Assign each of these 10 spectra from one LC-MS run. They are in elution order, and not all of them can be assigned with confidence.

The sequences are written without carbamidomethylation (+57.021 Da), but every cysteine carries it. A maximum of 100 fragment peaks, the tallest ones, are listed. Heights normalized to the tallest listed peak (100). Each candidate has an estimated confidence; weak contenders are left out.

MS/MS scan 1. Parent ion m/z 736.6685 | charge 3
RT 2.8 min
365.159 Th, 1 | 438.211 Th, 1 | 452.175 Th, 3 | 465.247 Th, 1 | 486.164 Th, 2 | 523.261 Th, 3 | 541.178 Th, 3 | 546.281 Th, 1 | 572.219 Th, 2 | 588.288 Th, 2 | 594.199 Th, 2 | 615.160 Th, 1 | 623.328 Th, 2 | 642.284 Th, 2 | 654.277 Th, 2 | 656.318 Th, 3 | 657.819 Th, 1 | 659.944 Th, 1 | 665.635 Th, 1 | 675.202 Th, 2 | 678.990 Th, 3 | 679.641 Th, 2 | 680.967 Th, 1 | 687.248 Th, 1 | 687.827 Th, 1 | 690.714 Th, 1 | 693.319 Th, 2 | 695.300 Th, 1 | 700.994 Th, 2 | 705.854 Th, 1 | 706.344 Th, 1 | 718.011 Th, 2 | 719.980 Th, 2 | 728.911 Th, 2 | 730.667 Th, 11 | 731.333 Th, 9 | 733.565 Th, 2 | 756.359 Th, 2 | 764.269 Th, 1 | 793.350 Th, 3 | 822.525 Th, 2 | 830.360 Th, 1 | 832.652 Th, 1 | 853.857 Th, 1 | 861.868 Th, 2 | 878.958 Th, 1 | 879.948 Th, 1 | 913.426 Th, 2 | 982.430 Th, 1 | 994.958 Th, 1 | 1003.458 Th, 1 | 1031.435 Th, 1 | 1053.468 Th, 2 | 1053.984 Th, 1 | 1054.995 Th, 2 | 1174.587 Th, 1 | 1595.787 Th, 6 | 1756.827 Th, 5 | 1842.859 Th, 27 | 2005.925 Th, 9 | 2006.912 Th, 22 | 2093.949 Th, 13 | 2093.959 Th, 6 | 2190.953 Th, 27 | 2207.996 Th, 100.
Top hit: NSYSCSVVHEGLHN[Deamidated]HHTTK, probability 0.95
Precursor mass error: +1.0 ppm
Cleavages seen: 10 of 18
Order not shown by the fragments: Y3-S4, C5-V7, H9-E10, G11-L12, H13-N14, H16-T18
Ion assignments: {"438.21": "y7++", "452.18": "b4", "465.25": "internal-VVHE", "523.26": "y9++", "594.20": "b5-H2O", "623.33": "y5", "656.32": "y11++", "705.85": "y12++", "730.67": "prec-H2O+++", "793.35": "b14++", "861.87": "b15++", "913.43": "y16-H2O++", "994.96": "y17-H2O++", "1031.44": "b18++", "1756.83": "y15", "2006.91": "y17", "2093.95": "y18", "2208.00": "prec"}

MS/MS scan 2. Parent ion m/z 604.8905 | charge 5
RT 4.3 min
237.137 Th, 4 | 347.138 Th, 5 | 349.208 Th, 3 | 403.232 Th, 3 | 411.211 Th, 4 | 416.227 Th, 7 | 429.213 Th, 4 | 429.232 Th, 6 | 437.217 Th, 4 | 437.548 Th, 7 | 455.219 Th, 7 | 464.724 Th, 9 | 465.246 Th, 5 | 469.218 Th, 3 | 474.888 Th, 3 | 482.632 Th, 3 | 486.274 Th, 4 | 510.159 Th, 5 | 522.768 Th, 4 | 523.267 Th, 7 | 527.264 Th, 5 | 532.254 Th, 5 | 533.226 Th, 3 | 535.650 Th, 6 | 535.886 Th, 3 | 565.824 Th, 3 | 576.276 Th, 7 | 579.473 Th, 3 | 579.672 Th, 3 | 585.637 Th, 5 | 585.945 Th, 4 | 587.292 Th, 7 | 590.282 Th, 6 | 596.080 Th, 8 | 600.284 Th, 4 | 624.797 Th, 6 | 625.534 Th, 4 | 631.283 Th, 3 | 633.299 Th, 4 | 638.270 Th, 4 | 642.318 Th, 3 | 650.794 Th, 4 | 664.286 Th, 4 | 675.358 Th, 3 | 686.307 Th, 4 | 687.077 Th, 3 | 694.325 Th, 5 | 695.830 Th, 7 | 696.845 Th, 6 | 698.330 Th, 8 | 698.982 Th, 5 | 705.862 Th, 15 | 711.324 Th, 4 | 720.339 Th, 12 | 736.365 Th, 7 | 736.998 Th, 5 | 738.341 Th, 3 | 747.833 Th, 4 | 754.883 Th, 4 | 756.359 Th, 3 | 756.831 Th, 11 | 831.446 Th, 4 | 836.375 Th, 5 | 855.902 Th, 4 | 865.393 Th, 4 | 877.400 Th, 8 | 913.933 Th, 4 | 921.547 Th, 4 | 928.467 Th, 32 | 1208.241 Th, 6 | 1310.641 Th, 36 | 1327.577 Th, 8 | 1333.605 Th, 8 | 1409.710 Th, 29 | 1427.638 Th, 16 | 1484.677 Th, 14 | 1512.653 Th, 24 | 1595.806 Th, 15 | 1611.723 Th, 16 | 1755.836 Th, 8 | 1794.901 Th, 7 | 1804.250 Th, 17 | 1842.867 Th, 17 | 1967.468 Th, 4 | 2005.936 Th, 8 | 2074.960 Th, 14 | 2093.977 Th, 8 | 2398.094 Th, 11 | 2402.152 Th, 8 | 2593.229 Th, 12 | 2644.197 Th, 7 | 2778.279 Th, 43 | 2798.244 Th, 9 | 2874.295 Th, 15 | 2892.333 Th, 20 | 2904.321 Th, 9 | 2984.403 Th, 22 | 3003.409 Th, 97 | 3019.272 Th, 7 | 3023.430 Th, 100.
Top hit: KNWVERN[Deamidated]SYSCSVVHEGLHNHHTTK, probability 0.95
Precursor mass error: +1.8 ppm
Cleavages seen: 17 of 24
Order not shown by the fragments: V4-N7, G17-N20
Ion assignments: {"347.14": "internal-CSV", "349.21": "y3", "411.21": "b3-H2O", "429.21": "y7-NH3++", "429.23": "b3", "437.22": "internal-HEGL", "437.55": "y11+++", "465.25": "internal-VVHE", "486.27": "y4", "522.77": "y9++", "585.95": "y15+++", "587.29": "y10++", "624.80": "b10-NH3++", "633.30": "b10++", "696.85": "y12-NH3++", "698.33": "y18+++", "720.34": "y6-NH3", "747.83": "b12-H2O++", "754.88": "y13++", "756.83": "b12++", "855.90": "b14++", "928.47": "b7", "1310.64": "y11", "1409.71": "y12", "1512.65": "b12", "1595.81": "y14", "1611.72": "b13", "1755.84": "y15", "1842.87": "y16", "2005.94": "y17", "2074.96": "y18-H2O", "2398.09": "b20", "2778.28": "y23", "2874.30": "b24", "2892.33": "y24"}

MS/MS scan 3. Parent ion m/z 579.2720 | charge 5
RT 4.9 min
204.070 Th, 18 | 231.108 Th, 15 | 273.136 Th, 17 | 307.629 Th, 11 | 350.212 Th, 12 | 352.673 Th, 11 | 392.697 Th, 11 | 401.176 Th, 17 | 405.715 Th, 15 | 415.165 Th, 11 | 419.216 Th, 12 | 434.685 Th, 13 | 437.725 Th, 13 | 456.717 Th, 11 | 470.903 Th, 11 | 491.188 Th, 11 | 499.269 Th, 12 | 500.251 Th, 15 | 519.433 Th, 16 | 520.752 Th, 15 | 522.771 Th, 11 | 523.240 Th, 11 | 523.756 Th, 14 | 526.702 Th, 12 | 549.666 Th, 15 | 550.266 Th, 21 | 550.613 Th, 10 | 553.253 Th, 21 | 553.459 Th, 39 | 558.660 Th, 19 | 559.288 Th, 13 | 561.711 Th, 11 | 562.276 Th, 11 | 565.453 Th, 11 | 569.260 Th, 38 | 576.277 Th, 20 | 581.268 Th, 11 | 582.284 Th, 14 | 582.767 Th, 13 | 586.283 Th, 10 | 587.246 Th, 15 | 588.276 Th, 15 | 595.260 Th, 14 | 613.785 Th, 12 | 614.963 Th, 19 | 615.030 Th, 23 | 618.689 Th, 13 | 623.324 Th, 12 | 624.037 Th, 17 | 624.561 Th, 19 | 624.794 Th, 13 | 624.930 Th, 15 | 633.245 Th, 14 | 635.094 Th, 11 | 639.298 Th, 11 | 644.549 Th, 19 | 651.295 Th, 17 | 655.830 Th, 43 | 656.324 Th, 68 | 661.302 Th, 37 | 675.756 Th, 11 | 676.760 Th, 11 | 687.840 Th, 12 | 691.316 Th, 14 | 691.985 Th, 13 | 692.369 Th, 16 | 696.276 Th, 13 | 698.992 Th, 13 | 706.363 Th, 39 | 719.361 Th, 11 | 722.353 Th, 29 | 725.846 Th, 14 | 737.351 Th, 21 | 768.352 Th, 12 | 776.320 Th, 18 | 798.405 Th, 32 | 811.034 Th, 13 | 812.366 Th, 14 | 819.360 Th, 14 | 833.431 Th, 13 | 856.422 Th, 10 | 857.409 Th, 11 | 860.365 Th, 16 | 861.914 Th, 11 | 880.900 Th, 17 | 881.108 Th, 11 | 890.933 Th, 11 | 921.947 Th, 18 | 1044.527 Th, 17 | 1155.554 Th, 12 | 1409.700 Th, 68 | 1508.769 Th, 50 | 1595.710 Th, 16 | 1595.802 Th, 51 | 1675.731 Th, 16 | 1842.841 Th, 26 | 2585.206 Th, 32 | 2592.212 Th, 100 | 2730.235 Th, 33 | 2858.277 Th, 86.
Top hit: N[Deamidated]WVERNSYSCSVVHEGLHNHHTTK, probability 0.65 or NWVERN[Deamidated]SYSCSVVHEGLHNHHTTK, probability 0.15 or NWVERNSYSCSVVHEGLHNHHTTK selected as M+1, probability 0.05
Ion assignments under the best match: {"401.18": "b3", "437.73": "y7++", "522.77": "y9++", "569.26": "b9++", "614.96": "y16+++", "623.32": "y5", "655.83": "y11++", "719.36": "y6-H2O", "798.41": "y14++", "856.42": "y7-H2O", "857.41": "y7-NH3", "860.37": "b14++", "921.95": "y16++", "1044.53": "y9", "1155.55": "y10-H2O", "1409.70": "y12", "1508.77": "y13", "1595.80": "y14", "1842.84": "y16"}

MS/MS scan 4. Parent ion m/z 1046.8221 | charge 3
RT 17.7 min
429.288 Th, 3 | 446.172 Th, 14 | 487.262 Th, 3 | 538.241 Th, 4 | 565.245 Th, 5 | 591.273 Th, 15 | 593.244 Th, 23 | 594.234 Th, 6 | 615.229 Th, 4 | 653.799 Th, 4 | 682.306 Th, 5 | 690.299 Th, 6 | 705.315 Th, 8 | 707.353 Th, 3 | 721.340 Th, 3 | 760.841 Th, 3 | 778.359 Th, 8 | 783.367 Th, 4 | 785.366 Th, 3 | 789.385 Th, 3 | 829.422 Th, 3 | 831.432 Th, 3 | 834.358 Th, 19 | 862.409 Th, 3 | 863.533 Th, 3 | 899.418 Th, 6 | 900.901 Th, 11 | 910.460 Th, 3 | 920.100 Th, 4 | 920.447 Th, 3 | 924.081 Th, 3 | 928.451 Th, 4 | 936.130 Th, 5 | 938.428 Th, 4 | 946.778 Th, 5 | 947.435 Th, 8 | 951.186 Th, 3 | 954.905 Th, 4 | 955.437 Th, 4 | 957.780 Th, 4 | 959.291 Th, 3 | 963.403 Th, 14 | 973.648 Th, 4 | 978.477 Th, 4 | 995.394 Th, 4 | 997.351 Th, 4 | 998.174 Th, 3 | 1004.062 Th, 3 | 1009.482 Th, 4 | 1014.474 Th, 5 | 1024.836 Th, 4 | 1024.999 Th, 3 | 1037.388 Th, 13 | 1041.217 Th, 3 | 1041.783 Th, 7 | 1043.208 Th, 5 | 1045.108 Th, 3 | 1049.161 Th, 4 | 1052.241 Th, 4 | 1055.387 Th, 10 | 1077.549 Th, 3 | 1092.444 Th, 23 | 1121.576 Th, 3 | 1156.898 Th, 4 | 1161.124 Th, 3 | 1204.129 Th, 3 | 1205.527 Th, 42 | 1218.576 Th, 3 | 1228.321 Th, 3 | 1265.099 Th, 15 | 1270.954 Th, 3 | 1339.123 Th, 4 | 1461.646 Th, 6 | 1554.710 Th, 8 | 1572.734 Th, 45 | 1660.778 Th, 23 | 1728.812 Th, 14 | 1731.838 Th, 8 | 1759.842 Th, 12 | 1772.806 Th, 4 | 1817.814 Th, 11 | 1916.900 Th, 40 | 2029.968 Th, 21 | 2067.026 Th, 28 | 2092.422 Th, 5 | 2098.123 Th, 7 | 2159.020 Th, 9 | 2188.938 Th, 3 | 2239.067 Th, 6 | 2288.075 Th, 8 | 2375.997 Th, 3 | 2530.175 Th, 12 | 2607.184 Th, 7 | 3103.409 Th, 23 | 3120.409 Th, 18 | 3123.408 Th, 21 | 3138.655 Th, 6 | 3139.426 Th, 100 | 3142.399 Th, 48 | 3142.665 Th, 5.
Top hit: NAEMFPS[Phospho]PTP[Oxidation]PLVSPTAVIEEENDDSVR selected as M+1, probability 0.40 or NAEMFPS[Phospho]PTPP[Oxidation]LVSPTAVIEEENDDSVR selected as M+1, probability 0.40 or NAEMFPS[Phospho]P[Oxidation]TPPLVSPTAVIEEENDDSVR selected as M+1, probability 0.05
Ion assignments under the best match: {"446.17": "b4", "565.25": "a5", "591.27": "y5", "593.24": "b5", "690.30": "b6", "705.32": "y6", "778.36": "y14-H2O++", "834.36": "y7", "928.45": "y17-NH3++", "963.40": "y8", "1037.39": "b9-H2O", "1055.39": "b9", "1092.44": "y9", "1205.53": "y10", "1660.78": "y15", "1759.84": "y16"}

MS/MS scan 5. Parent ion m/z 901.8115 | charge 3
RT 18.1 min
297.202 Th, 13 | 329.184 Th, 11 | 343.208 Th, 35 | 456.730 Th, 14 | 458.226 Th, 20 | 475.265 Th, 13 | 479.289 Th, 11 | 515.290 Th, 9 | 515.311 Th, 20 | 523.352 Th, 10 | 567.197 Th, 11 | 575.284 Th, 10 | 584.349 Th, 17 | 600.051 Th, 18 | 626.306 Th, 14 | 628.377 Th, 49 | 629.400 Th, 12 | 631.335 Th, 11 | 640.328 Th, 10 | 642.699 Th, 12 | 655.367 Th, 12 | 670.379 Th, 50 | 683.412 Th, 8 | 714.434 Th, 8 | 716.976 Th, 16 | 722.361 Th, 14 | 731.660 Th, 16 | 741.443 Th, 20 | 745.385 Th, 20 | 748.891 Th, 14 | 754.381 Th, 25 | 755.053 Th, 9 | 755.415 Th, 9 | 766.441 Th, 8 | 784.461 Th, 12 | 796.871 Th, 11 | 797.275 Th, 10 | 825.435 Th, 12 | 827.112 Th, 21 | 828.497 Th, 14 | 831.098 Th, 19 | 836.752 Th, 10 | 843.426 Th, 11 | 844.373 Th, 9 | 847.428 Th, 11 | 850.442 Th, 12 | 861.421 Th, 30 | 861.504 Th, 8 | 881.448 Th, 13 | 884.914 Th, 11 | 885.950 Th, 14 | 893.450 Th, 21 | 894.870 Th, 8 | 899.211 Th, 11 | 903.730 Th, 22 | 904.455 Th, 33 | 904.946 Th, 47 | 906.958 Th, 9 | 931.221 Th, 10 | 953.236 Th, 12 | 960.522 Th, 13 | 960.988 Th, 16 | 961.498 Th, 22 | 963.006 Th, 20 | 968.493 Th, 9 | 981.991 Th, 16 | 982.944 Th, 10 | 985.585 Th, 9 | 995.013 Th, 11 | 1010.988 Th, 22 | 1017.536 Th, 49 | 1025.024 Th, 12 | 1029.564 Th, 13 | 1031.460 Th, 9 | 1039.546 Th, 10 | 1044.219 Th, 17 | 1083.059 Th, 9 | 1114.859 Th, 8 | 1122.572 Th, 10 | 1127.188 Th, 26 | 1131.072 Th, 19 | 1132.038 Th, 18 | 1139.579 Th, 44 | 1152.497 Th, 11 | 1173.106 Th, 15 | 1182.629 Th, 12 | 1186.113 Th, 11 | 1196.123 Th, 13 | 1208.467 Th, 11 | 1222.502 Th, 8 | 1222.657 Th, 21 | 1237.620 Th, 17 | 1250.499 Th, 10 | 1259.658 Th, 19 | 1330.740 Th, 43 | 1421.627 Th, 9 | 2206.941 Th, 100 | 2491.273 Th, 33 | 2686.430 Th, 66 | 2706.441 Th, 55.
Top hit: VLTINELISPNLDTESNSLLATPAR plus a sodium ion in place of a proton (+21.982 Da), site not determined, probability 0.40
Ion assignments: {"343.21": "y3", "515.29": "y5", "628.38": "y6", "670.38": "b6", "766.44": "b7-NH3", "828.50": "y8", "831.10": "y23+++", "904.46": "y17++", "960.99": "y18++", "961.50": "y18++ isotope", "1017.54": "y19++", "1029.56": "y10", "1237.62": "y23-NH3++", "1259.66": "y12", "2491.27": "y23"}

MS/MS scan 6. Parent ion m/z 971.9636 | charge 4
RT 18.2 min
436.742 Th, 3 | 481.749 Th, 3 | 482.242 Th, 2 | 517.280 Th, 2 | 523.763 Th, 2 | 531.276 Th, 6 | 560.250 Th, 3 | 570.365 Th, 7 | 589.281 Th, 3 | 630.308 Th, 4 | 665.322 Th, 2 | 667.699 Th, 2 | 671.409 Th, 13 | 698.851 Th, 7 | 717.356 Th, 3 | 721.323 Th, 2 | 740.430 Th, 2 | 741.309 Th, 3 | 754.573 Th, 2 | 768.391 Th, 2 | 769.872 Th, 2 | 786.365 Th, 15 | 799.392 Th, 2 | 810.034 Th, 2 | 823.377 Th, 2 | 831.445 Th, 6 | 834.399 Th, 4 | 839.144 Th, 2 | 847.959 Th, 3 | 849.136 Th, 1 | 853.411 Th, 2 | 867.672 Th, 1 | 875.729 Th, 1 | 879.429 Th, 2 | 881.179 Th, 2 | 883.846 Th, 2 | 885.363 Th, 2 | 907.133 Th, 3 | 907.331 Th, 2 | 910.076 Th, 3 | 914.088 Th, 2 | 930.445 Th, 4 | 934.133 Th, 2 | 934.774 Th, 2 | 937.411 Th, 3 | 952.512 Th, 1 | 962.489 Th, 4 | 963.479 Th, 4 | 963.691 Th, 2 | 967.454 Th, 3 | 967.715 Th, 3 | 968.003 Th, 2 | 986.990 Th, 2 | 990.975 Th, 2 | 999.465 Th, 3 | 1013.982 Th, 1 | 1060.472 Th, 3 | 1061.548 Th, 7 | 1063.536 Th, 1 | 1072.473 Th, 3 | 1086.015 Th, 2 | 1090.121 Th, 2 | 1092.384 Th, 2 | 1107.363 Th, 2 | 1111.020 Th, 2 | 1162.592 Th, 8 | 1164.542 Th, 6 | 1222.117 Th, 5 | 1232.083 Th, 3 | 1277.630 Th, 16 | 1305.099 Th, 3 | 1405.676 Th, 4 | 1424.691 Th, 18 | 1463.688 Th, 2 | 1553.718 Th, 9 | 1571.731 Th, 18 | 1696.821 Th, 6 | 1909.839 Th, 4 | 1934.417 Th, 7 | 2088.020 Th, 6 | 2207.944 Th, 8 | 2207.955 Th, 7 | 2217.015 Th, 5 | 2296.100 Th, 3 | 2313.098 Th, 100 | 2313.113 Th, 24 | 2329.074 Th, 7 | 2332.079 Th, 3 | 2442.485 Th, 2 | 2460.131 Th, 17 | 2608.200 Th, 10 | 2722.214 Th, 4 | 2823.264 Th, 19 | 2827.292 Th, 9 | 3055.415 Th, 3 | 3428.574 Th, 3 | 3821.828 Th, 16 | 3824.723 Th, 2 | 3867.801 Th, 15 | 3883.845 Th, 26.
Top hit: KQVTLTCMVTDFM[Oxidation]PEDIYVEWTNN[Deamidated]GKTELNYK, probability 0.85 or KQVTLTCMVTDFM[Oxidation]PEDIYVEWTN[Deamidated]NGKTELNYK, probability 0.10
Precursor mass error: +6.6 ppm
Cleavages seen: 17 of 31
Order not shown by the fragments: K1-T4, E20-N24, G25-K32
Ion assignments under the best match: {"481.75": "b8++", "531.28": "b9++", "570.37": "b5", "630.31": "b11-H2O++", "671.41": "b6", "786.37": "b13++", "799.39": "y13++", "831.45": "b7", "930.45": "y15++", "952.51": "y8", "962.49": "b8", "967.45": "prec-H2O++++", "967.72": "prec-NH3++++", "986.99": "y16++", "1061.55": "b9", "1086.02": "b18-H2O++", "1162.59": "b10", "1164.54": "y10-NH3", "1277.63": "b11", "1424.69": "b12", "1553.72": "b13-H2O", "1571.73": "b13", "1696.82": "y14", "2088.02": "y17", "2217.02": "y18", "2296.10": "y19-H2O", "2608.20": "y21", "3428.57": "y28"}

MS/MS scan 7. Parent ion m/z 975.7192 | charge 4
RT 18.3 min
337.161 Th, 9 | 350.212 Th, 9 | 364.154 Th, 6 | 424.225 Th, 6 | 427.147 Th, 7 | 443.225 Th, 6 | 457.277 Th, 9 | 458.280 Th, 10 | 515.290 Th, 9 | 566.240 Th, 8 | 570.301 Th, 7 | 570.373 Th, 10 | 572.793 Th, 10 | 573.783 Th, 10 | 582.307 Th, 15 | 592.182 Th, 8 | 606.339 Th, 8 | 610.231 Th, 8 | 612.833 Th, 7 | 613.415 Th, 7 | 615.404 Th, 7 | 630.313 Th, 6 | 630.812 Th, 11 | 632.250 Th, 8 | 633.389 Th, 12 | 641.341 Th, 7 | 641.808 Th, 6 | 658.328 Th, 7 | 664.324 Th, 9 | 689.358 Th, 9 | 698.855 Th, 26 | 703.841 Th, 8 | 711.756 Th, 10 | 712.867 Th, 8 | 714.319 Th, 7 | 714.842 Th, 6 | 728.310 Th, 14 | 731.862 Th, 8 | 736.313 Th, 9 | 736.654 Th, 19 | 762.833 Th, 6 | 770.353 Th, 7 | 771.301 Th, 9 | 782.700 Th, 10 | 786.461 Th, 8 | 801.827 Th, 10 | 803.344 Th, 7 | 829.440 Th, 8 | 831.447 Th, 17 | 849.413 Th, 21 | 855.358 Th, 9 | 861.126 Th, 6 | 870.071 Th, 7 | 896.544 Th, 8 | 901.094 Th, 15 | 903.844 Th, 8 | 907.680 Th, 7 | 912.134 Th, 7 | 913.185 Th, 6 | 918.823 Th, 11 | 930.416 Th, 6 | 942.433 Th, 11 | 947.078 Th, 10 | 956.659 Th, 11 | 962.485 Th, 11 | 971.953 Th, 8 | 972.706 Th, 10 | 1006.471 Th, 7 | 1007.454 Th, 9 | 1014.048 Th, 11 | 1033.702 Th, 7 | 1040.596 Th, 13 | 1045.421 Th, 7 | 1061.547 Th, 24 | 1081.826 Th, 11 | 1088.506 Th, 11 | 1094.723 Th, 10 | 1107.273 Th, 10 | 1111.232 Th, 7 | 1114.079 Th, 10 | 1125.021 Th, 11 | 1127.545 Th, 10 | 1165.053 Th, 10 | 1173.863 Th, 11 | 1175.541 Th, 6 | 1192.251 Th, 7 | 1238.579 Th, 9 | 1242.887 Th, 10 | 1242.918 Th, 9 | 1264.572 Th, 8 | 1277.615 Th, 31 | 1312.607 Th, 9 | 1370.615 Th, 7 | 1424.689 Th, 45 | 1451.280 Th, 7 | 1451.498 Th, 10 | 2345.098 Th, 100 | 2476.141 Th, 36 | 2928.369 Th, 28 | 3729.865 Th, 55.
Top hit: unassigned

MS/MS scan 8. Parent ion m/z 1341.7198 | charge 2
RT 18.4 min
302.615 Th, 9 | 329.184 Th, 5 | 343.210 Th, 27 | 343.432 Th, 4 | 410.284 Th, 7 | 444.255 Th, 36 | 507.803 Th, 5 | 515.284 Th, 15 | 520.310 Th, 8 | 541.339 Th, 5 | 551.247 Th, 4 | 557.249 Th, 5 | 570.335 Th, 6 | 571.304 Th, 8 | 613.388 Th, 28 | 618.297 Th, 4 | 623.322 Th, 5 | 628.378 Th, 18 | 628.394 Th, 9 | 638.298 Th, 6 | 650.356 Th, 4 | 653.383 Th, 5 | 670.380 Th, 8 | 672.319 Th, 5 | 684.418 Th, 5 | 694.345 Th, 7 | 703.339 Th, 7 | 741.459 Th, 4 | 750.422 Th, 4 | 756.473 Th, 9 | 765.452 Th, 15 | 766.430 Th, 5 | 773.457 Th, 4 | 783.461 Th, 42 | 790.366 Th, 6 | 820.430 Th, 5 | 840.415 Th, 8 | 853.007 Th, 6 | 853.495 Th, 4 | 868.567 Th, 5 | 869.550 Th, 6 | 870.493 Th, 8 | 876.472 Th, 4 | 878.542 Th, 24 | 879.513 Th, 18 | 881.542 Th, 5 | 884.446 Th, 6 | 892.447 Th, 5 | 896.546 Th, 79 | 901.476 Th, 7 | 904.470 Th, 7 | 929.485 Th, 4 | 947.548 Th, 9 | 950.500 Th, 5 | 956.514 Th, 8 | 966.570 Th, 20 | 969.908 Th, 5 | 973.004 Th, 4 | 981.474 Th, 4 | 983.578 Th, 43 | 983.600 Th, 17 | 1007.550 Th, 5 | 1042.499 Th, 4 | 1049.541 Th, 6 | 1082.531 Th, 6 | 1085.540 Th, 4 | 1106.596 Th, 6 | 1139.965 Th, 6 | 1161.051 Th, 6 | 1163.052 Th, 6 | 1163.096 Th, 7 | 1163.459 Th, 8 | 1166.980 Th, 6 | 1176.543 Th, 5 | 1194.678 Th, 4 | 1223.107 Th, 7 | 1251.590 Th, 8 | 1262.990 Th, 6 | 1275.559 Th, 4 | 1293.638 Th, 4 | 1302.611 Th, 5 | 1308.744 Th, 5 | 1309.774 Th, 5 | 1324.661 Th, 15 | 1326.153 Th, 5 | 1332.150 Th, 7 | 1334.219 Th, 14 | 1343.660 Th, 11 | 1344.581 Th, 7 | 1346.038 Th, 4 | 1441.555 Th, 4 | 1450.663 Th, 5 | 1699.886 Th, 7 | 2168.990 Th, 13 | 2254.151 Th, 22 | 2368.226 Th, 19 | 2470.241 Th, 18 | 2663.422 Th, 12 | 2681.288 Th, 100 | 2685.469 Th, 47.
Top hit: VLTINELISPNLDTESNSLLATPAR selected as M+1, probability 0.50 or VLTINELISPN[Deamidated]LDTESNSLLATPAR, probability 0.20 or VLTINELISPNLDTESN[Deamidated]SLLATPAR, probability 0.10
Ion assignments under the best match: {"329.18": "internal-TIN", "343.21": "y3", "444.26": "y4", "515.28": "y5", "541.34": "b5", "628.38": "y6", "670.38": "b6", "741.46": "y7", "765.45": "b7-H2O", "766.43": "b7-NH3", "783.46": "b7", "878.54": "b8-H2O", "879.51": "b8-NH3", "884.45": "y17-H2O++", "896.55": "b8", "983.58": "b9", "1194.68": "b11", "2368.23": "y22"}

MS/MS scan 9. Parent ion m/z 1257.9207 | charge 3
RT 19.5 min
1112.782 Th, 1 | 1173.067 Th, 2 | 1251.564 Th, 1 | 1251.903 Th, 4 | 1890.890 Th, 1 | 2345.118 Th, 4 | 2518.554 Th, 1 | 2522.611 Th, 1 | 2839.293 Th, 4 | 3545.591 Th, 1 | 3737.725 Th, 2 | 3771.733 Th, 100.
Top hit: QVTLTCMVTDFMPEDIYVEW[Dioxidation]TNNGKTELNYK, probability 0.30
Ion assignments: {"1173.07": "y19++", "1251.90": "prec-H2O+++", "1890.89": "y15", "2345.12": "y19", "2839.29": "y23", "3771.73": "prec"}

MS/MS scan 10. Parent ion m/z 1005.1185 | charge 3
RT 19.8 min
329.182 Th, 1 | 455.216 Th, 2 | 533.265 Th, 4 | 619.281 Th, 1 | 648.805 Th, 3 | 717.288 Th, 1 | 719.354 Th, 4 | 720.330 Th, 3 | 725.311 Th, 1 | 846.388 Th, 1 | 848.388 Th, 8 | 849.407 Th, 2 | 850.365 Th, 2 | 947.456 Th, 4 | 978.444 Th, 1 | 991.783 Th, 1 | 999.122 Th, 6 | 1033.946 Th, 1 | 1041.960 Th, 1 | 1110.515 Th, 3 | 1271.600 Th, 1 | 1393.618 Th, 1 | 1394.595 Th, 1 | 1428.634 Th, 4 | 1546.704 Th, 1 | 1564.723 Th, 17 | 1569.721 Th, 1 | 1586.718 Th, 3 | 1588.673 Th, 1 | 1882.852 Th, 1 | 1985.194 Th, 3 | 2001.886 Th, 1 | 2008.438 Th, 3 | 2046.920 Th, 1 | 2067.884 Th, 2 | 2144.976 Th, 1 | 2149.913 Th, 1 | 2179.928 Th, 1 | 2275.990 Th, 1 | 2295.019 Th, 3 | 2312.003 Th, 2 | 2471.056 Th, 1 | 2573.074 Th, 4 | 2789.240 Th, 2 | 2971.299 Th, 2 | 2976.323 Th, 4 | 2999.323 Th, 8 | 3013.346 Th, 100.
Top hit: QVTLTCMVTDFMPEDIYVEWTNNGK + a sodium ion in place of a proton (+21.982 Da) (site open), probability 0.40
Ion assignments: {"329.18": "b3", "455.22": "internal-PEDI", "533.27": "y5", "719.35": "y6", "848.39": "y7", "947.46": "y8", "999.12": "prec-H2O+++", "1110.52": "y9", "1393.62": "y23++", "1546.70": "y13-H2O", "1564.72": "y13", "2179.93": "y18", "2295.02": "b19", "2471.06": "y20", "3013.35": "prec"}

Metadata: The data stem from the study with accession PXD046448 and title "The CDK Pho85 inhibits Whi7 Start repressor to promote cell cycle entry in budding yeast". Sampled organism(s): Saccharomyces cerevisiae. Recorded for this sample: genotype: wild type. The sample was digested using trypsin.